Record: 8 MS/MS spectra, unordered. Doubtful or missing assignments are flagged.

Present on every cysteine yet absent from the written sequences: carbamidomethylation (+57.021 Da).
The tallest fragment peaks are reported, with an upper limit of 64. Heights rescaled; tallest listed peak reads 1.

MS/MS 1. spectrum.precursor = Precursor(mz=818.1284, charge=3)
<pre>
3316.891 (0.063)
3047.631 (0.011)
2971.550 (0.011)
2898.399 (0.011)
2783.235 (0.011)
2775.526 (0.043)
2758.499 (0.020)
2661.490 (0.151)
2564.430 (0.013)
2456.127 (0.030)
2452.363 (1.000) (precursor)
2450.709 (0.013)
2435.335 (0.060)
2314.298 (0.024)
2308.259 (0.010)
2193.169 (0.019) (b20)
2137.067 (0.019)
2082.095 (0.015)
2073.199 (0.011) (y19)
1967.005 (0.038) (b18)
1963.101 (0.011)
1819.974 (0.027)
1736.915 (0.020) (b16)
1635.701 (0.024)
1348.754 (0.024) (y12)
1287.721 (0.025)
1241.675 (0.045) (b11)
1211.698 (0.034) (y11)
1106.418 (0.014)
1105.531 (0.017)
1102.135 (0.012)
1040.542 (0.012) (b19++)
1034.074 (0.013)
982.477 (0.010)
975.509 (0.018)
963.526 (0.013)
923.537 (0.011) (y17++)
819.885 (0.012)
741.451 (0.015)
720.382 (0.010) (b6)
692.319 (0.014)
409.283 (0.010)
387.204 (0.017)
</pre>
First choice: HNQNLLGTILHPNGNITELLLK
Confidence: 0.90
Next best: nothing close
Measured neutral mass: 2451.363 Da

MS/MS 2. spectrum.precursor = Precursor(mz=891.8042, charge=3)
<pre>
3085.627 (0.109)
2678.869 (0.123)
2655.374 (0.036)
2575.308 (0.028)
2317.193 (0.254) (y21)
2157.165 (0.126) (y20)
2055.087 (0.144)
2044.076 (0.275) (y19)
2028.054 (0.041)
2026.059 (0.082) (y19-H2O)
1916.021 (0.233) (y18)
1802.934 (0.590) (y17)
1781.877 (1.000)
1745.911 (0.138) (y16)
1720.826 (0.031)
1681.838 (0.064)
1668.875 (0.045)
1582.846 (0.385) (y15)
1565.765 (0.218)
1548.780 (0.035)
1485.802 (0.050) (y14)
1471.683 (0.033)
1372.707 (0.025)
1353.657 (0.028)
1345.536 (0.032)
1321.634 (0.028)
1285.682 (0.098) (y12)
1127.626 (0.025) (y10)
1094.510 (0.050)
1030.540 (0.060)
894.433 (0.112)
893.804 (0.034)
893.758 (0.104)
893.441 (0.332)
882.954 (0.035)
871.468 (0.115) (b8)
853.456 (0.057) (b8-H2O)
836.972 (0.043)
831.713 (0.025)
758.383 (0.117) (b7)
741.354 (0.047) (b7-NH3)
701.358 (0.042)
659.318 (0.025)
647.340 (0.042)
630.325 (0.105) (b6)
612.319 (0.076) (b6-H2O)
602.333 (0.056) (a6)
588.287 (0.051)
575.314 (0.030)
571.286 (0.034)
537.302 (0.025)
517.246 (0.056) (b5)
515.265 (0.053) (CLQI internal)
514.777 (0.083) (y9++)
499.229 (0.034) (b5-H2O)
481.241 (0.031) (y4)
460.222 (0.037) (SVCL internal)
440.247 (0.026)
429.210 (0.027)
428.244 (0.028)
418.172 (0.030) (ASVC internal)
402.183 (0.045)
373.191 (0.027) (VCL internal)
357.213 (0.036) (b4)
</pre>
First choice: VASVCLQIGYPTVASVPHSIINGYK
Confidence: 0.99
Next best: nothing close
Measured neutral mass: 2672.391 Da

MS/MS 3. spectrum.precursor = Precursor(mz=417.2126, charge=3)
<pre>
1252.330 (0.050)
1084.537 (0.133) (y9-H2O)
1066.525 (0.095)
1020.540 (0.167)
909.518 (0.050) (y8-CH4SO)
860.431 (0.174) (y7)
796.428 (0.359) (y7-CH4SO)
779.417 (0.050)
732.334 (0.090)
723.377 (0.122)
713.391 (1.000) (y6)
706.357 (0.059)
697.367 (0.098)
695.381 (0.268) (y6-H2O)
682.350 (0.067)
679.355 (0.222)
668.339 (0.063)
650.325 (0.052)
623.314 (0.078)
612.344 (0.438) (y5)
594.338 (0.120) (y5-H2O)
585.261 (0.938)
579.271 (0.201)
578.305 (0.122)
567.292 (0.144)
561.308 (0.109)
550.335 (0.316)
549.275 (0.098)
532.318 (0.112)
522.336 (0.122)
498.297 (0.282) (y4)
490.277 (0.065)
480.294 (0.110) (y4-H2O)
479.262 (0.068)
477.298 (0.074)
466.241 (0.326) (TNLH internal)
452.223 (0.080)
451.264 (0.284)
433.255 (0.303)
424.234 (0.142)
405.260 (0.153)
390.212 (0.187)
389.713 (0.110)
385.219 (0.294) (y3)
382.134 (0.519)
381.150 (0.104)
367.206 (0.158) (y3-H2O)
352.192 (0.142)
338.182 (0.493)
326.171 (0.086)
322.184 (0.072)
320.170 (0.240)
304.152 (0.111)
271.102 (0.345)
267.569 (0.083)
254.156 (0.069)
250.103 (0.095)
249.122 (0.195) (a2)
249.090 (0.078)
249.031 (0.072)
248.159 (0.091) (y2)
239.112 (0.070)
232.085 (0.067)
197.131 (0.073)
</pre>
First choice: FELM[Oxidation]TNLHTK
Confidence: 0.99
Next best: nothing close
Measured neutral mass: 1248.616 Da

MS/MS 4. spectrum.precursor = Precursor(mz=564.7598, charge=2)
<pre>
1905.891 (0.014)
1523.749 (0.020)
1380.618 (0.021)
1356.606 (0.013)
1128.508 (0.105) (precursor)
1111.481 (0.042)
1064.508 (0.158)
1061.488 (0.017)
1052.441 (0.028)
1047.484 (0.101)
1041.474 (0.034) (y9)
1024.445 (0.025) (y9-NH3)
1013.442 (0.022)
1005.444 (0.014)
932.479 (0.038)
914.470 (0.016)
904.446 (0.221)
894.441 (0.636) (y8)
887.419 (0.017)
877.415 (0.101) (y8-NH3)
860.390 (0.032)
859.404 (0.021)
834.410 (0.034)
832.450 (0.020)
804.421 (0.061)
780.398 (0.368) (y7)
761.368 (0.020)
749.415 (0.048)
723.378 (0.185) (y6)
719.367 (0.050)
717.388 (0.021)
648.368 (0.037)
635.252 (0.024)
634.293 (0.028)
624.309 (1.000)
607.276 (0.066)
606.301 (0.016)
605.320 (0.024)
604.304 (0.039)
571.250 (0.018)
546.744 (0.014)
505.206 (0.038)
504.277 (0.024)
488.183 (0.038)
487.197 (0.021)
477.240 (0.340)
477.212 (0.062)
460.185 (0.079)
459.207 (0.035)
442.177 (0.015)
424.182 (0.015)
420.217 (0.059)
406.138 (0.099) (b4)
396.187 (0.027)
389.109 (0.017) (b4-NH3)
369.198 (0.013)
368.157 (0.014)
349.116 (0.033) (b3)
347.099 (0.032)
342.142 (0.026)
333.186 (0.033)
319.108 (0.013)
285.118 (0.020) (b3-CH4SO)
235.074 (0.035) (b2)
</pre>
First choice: SM[Oxidation]NGFQIGMK
Confidence: 0.55
Next best: something else (confidence 0.45)
Measured neutral mass: 1127.505 Da

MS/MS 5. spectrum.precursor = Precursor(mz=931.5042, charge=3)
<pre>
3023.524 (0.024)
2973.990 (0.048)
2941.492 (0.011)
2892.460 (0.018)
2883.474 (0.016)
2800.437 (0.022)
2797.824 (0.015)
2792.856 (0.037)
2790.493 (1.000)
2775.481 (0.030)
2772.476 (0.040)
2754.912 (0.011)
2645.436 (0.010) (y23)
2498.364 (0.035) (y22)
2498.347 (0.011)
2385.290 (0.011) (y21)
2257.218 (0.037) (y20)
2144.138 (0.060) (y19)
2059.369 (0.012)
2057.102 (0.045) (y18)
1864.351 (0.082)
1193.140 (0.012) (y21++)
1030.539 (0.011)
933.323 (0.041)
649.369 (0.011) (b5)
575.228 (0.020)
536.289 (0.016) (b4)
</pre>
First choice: FFLQLSPSHYALLHYHHGAVTLLK
Confidence: 0.90
Next best: nothing close
Measured neutral mass: 2791.491 Da

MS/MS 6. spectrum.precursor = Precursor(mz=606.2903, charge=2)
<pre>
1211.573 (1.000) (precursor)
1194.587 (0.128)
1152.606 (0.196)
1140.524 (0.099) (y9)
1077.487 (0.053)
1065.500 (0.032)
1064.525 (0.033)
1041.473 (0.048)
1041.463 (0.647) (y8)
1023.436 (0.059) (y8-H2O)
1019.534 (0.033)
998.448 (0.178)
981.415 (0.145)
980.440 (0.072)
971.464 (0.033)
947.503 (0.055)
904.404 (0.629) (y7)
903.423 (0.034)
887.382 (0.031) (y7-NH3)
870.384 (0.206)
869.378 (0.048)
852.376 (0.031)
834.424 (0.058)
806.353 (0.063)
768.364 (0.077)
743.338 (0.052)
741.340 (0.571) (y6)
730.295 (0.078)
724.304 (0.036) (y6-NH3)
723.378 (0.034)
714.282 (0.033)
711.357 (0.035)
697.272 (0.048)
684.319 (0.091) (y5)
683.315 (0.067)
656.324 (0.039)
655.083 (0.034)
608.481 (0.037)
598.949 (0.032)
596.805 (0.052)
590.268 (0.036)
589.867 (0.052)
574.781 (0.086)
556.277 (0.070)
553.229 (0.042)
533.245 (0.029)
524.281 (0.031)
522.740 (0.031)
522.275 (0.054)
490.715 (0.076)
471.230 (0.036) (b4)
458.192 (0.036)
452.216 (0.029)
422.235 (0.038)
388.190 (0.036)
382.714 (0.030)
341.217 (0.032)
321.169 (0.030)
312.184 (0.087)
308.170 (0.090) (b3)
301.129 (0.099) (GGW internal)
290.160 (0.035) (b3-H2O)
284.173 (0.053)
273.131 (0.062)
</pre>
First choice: AVHYGGWEHR
Confidence: 0.99
Next best: nothing close
Measured neutral mass: 1210.566 Da

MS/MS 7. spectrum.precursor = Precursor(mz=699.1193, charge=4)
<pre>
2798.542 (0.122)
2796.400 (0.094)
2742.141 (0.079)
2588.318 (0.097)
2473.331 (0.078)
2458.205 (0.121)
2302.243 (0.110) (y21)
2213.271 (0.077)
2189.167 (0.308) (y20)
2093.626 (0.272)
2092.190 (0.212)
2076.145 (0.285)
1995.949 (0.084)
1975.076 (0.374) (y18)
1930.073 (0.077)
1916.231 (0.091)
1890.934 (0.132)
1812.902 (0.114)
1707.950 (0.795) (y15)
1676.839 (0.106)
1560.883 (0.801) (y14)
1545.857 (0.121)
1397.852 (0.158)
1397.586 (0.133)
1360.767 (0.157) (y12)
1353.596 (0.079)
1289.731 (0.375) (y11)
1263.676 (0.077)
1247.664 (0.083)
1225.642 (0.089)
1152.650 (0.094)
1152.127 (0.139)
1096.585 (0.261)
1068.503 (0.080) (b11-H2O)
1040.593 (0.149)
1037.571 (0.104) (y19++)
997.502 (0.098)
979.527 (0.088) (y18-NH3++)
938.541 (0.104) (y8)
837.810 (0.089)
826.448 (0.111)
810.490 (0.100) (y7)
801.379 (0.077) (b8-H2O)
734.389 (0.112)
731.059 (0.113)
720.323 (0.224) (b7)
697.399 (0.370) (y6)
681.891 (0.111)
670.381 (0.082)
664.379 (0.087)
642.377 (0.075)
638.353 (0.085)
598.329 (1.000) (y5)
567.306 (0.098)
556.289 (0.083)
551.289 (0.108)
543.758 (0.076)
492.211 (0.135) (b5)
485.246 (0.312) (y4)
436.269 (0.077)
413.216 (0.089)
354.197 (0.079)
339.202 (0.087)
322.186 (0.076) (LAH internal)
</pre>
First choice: GISSM[Oxidation]LDVN[Ammonia-loss]GLFSLAHITQLVLSHNK
Confidence: 0.70
Next best: something else (confidence 0.30)
Measured neutral mass: 2792.448 Da

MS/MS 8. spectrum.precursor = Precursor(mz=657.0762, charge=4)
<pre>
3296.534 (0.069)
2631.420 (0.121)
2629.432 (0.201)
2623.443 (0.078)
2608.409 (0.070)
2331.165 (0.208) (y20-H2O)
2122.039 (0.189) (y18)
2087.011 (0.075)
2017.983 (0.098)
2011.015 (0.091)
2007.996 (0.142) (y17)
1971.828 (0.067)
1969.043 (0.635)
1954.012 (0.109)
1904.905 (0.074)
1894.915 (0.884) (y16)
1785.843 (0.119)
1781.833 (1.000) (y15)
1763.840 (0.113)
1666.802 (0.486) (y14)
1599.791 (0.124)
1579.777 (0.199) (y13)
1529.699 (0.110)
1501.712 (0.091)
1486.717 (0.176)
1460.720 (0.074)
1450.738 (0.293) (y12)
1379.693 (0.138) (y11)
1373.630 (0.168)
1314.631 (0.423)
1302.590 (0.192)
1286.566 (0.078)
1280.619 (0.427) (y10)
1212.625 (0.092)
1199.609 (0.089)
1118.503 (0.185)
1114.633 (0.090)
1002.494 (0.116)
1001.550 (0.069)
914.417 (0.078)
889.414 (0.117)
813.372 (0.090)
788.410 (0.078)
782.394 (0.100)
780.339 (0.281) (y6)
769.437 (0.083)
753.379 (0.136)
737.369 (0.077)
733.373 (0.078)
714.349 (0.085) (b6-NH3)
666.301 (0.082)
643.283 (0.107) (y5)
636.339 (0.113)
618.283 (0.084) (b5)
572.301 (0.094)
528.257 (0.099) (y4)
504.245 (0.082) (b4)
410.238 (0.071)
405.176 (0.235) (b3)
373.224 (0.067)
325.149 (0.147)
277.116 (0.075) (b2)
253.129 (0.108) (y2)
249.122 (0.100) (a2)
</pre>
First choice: FEQVNLLDSEAVHHLIHDFQPH
Confidence: 0.99
Next best: nothing close
Measured neutral mass: 2624.276 Da

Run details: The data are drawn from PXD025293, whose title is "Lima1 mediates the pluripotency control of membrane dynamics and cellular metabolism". Species of origin: Mus musculus. Proximity-biotinylated lysates (1 mg) digested with LysC/trypsin; biotinylated peptides enriched with anti-biotin antibody beads; C18 Stage tips; nanoElute C18 90 min gradient; timsTOF Pro positive mode PASEF. Digestion was done with trypsin. The mass spectrometer used for acquisition was timsTOF Pro. Multiply charged fragments may be listed at their singly charged m/z, since the data were charge-deconvoluted.